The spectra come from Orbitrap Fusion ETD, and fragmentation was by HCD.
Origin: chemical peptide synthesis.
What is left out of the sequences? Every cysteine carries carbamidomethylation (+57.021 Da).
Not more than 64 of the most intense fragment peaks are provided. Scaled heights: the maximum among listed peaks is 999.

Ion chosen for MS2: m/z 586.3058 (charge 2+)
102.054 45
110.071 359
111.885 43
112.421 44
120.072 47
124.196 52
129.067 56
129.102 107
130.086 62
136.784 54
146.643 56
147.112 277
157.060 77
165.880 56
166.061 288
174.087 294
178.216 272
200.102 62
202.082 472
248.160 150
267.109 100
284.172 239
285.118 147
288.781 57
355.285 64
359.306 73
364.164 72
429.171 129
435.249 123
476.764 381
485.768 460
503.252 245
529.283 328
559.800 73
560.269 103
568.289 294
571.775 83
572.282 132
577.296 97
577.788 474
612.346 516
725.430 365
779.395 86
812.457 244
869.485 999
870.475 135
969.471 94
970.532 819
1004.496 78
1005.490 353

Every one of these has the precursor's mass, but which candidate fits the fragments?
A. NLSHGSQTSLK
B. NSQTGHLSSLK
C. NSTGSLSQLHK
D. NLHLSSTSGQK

C, i.e. NSTGSLSQLHK. Matched b and y ion counts: 2 for A, 5 for B, 12 for C and 2 for D.

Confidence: 99%
Annotation: 147.11 y1 +K, 284.17 y2 +H, 612.35 y5 +SQL, 725.43 y6 +L, 812.46 y7 +S, 869.49 y8 +G, 435.25 y8++, 970.53 y9 +T, 485.77 y9++, 529.28 y10++ +S, 202.08 b2 +NS, 560.27 b6, 129.10 y1-H2O, 130.09 y1-NH3, 476.76 y9-H2O++, 285.12 b3-H2O, 429.17 b5-H2O, 174.09 a2, 577.30 precursor-H2O++, 577.79 precursor-NH3++, 110.07 imm H, 870.48 y8 M+1